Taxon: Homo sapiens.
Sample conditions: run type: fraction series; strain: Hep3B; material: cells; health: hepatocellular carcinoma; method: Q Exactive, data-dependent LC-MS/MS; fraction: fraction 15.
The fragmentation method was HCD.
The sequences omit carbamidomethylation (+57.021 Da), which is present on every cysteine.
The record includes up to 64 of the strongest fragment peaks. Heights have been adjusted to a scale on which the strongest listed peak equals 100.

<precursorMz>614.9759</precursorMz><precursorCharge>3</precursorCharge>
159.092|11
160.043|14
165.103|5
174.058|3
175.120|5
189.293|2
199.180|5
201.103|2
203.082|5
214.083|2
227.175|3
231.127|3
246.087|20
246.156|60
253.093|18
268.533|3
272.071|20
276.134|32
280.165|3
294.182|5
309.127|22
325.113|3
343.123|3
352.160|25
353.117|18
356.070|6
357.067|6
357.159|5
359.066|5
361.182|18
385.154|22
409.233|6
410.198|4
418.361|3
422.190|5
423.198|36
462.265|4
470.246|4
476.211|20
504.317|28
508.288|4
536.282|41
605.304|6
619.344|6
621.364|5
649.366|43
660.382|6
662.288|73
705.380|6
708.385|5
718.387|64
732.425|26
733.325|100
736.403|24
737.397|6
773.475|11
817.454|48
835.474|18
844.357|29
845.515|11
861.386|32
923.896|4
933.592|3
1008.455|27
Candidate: DHVALLSVFQAWDDAR
How sure: firm
Mods: none
Elemental formula: C83H123N23O25
Calculated mass: 1841.9060 Da
Intensity explained: 70%
Backbone bonds with an ion: 14 of 15
Observed mass: 1841.906 Da
Assigned peaks: y1 +R at 175.120, y2 +A at 246.156, y3 +D at 361.182, y4 +D at 476.211, y5 +W at 662.288, y6 +A at 733.325, y7 +Q at 861.386, y8 +F at 1008.455, b2 +DH at 253.093, b3 +V at 352.160, b4 +A at 423.198, b5 +L at 536.282, b6 +L at 649.366, b7 +S at 736.403, b8 +V at 835.474, y7-NH3 at 844.357, y7-H2O 2+ at 422.190, b7-H2O at 718.387, b8-H2O at 817.454, b8-H2O 2+ at 409.233, a5 at 508.288, int LL-CO at 199.180, int LL at 227.175, int FQ at 276.134, W immonium at 159.092